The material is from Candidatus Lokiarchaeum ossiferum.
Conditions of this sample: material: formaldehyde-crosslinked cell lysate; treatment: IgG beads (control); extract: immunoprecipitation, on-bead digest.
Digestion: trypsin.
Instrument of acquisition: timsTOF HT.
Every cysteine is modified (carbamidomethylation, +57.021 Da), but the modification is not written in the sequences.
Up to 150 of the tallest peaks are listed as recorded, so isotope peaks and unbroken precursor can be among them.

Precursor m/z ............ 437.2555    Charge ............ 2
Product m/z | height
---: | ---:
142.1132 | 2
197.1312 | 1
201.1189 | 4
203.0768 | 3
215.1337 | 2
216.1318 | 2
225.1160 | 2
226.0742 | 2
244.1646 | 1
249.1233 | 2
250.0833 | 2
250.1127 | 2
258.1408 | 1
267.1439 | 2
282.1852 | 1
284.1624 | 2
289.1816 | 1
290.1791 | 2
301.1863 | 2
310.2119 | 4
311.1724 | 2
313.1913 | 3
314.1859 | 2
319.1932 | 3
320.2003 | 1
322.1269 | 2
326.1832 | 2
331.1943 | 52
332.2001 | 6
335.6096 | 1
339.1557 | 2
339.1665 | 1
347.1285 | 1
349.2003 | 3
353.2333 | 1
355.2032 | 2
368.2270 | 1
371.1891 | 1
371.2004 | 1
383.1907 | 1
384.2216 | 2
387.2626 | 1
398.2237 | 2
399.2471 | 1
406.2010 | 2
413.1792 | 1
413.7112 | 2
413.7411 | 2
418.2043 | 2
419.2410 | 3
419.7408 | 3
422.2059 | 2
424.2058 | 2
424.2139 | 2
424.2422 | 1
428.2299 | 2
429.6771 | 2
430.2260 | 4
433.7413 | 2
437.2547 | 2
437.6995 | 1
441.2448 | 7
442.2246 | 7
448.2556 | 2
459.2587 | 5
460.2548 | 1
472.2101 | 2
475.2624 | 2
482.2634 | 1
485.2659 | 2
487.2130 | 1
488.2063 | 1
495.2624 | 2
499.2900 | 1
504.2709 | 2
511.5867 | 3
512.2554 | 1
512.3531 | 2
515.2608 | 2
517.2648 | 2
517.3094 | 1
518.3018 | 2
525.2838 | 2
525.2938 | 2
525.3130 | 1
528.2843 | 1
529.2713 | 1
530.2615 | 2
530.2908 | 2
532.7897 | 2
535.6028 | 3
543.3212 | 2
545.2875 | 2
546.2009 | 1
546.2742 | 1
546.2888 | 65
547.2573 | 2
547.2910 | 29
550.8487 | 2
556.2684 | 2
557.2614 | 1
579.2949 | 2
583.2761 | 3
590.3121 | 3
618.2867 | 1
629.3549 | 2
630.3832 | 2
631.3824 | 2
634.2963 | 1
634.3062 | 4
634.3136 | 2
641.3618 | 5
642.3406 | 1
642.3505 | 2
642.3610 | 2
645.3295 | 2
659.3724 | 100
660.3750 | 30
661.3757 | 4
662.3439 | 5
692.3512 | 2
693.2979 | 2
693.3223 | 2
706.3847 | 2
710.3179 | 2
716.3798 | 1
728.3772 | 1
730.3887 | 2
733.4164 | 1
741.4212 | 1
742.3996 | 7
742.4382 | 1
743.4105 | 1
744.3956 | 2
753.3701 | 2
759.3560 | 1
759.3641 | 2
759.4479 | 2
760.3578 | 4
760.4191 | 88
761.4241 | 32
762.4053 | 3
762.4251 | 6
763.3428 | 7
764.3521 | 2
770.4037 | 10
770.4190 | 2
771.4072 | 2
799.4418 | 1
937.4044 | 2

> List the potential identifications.
LTISQPSK
ID confidence: 99%
Lower-ranked matches: none

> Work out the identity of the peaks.
331.1943 -> y3 | 459.2587 -> y4 | 546.2888 -> y5 | 659.3724 -> y6 | 760.4191 -> y7 | 543.3212 -> b5 | 216.1318 -> y2-H2O | 313.1913 -> y3-H2O | 441.2448 -> y4-H2O | 442.2246 -> y4-NH3 | 528.2843 -> y5-H2O | 529.2713 -> y5-NH3 | 641.3618 -> y6-H2O | 642.3505 -> y6-NH3 | 742.3996 -> y7-H2O | 197.1312 -> b2-H2O | 310.2119 -> b3-H2O | 525.2938 -> b5-H2O | 437.2547 -> p²⁺ | 332.2001 -> y3 13C | 547.2910 -> y5 13C | 642.3610 -> y6-H2O 13C | 660.3750 -> y6 13C | 661.3757 -> y6 13C2 | 761.4241 -> y7 13C | 762.4251 -> y7 13C2

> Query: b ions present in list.
b5.